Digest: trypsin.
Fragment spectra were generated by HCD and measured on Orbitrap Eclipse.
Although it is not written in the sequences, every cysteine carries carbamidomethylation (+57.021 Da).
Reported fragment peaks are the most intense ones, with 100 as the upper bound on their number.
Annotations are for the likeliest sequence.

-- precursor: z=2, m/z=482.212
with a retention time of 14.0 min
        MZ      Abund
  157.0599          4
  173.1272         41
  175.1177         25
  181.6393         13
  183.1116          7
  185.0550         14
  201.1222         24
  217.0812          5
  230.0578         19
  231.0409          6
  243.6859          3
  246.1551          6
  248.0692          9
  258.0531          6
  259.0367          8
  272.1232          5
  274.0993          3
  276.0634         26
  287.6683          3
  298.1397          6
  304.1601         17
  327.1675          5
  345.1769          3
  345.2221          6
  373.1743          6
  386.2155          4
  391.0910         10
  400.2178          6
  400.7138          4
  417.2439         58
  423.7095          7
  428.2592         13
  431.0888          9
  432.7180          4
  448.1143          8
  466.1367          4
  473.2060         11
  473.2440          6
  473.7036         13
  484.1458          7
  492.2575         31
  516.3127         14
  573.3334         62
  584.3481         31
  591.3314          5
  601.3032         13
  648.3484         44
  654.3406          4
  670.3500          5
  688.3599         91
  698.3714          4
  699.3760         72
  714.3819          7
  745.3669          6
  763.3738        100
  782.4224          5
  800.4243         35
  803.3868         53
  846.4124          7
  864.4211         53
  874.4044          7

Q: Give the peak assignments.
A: {"175.1177": "y1", "248.0692": "a2", "258.0531": "b2-H2O", "272.1232": "internal DGV", "276.0634": "b2", "304.1601": "y2", "391.0910": "b3", "400.2178": "y3-NH3", "417.2439": "y3", "448.1143": "b4", "473.2060": "precursor-H2O++", "473.7036": "precursor-NH3++", "516.3127": "y4", "573.3334": "y5", "670.3500": "y6-H2O", "688.3599": "y6", "803.3868": "y7"}

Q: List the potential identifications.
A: CDDGVLER - 99%
Probable co-eluting peptide: YSIQSGGPR, 2+, precursor 482.75. Ions: y4 386.2155, y5 473.2440, y6 601.3032, y7 714.3819